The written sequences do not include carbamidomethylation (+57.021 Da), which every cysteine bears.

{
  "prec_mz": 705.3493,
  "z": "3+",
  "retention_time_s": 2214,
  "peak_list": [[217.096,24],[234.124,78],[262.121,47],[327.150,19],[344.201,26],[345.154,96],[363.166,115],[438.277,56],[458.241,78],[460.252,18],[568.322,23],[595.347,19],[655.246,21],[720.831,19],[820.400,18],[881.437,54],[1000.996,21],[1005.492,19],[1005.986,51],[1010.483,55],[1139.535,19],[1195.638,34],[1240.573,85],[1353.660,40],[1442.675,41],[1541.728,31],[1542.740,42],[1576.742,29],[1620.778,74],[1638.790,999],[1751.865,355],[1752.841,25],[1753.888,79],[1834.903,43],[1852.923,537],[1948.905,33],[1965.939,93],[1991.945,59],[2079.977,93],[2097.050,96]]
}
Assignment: NFTLPTSLTEEGQEEYKK
Assignment confidence: high
Elemental formula: C93H144N22O34
Precursor mass error: +2.1 ppm
Matched intensity: 76%
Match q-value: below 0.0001
Fragment annotation: a2 (234.12), b2 (262.12), b3-H2O (345.15), b3 (363.17), y3 (438.28), b4-H2O (458.24), y7 (881.44), y8 (1010.48), y9 (1139.54), y10 (1240.57), y11 (1353.66), y13 (1541.73), y13+i (1542.74), y14-H2O (1620.78), y14 (1638.79), y15 (1751.87), y16-H2O (1834.90), y16 (1852.92)

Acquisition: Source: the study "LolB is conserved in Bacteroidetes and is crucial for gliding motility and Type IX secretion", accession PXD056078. Sample species: Flavobacterium johnsoniae. Digestion of the proteins employed trypsin. The instrument was timsTOF Pro.